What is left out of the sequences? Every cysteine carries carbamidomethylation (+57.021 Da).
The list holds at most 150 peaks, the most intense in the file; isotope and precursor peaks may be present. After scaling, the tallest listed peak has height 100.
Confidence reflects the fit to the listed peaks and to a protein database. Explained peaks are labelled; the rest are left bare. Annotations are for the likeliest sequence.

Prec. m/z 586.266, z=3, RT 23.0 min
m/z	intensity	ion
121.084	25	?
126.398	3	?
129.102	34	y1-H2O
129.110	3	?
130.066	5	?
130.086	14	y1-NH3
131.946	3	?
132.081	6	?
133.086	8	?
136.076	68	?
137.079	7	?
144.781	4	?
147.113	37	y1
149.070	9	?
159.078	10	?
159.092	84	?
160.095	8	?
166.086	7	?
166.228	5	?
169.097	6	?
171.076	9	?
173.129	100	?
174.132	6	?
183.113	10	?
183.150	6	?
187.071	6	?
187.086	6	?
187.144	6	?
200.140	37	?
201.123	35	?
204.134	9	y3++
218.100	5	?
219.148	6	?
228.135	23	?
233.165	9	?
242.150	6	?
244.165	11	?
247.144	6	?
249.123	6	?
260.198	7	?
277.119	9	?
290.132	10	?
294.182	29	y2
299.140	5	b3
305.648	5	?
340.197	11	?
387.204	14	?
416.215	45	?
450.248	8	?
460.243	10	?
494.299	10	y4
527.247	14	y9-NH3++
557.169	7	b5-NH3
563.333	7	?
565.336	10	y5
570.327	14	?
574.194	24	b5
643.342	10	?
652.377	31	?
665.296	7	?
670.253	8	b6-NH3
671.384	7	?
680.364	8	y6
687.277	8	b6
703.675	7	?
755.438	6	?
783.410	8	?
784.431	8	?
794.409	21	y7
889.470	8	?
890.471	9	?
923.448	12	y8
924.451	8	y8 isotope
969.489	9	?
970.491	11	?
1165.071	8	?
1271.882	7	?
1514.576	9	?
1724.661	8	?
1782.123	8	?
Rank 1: NPSDCLFENDASLFK 99%
Modifications: only the fixed ones; Chemical formula: C76H113N19O27S; Explained intensity: 23%; Bond coverage: 11 of 14; Observed mass: 1755.776 Da

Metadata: Experimental condition: organism: Helicobacter pylori. The digesting enzyme was trypsin.